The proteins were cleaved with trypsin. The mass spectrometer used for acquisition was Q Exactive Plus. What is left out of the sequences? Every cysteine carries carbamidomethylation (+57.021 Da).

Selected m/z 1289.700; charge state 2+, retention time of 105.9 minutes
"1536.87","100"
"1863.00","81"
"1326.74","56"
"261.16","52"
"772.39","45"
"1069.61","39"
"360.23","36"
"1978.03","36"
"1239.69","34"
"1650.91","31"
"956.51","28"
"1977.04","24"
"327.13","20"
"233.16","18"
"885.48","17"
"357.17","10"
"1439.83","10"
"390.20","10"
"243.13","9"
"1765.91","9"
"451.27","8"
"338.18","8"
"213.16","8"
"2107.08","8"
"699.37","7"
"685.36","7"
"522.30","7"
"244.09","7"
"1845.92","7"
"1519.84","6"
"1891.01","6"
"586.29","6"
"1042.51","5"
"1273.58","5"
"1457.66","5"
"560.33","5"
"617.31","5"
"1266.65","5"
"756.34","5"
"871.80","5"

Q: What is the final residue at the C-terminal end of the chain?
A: R, arginine.

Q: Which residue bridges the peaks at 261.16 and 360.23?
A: The gap is 99.07, which matches valine (V), residue mass 99.07.

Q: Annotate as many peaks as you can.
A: 213.16 int(LV), 233.16 a2, 243.13 int(LE), 244.09 int(EN), 261.16 b2, 327.13 int(NPD), 338.18 y2, 357.17 int(LEN), 360.23 b3, 451.27 y3, 522.30 y4, 685.36 y5, 699.37 b6-NH3, 772.39 y6, 885.48 y7, 956.51 y8, 1042.51 b9, 1069.61 y9, 1239.69 y11, 1326.74 y12, 1439.83 y13, 1519.84 y14-NH3, 1536.87 y14, 1650.91 y15, 1765.91 y16, 1863.00 y17, 1977.04 y18, 1978.03 y18 13C

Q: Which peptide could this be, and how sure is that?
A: FLVLENPDNPISGIIALSYALYR
ID confidence: very high, 99%

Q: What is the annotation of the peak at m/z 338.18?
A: The ion at m/z 338.18 is y2, corresponding to the last 2 residues (YR), charge 1+.